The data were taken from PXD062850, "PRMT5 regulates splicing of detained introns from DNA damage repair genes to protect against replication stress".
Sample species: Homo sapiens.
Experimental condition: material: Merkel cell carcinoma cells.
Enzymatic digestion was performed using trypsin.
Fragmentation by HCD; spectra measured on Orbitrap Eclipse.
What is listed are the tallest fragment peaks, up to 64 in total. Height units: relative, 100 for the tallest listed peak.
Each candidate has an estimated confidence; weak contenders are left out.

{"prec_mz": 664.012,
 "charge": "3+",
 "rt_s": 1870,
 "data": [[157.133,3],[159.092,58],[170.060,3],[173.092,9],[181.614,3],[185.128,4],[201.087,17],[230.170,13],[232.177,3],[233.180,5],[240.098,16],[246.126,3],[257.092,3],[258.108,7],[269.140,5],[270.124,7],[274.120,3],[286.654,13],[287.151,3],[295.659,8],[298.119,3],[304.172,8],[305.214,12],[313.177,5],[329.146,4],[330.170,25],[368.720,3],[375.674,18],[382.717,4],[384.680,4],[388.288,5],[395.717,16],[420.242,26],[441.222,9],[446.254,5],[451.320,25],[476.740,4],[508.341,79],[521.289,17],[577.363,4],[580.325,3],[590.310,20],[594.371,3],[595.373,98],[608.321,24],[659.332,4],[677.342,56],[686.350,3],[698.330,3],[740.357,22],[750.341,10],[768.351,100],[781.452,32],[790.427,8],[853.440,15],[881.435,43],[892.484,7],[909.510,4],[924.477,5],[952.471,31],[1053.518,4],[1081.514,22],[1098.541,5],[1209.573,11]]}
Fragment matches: 157.133 -> int LA-CO, 159.092 -> W immonium, 173.092 -> int AE-CO, 185.128 -> int LA, 201.087 -> int AE, 240.098 -> int EQ-H2O, 246.126 -> int C[Carbamidomethyl]L-CO, 258.108 -> int EQ, 274.120 -> int C[Carbamidomethyl]L, 305.214 -> tag ion, 329.146 -> int AEQ, 382.717 -> y4-NH3^2+, 420.242 -> b1, 446.254 -> y5-H2O^2+, 451.320 -> y1, 508.341 -> y2, 521.289 -> b2, 577.363 -> y3-H2O, 580.325 -> a3, 590.310 -> b3-H2O, 595.373 -> y3, 608.321 -> b3, 740.357 -> a4, 750.341 -> b4-H2O, 768.351 -> b4, 781.452 -> y4, 853.440 -> a5, 881.435 -> b5, 892.484 -> y5-NH3, 909.510 -> y5, 924.477 -> a6, 952.471 -> b6, 1053.518 -> a7, 1081.514 -> b7, 1209.573 -> b8
Proposed peptide: [TMTpro]-DTSC[Carbamidomethyl]LAEQWSGK[TMTpro]
Est. probability: 99%
Monoisotopic mass: 1989.0123 Da
Matched intensity: 75%
Protein's organism: Homo sapiens
Precursor neutral mass: 1989.014 Da
Order not fixed by the main ion series: none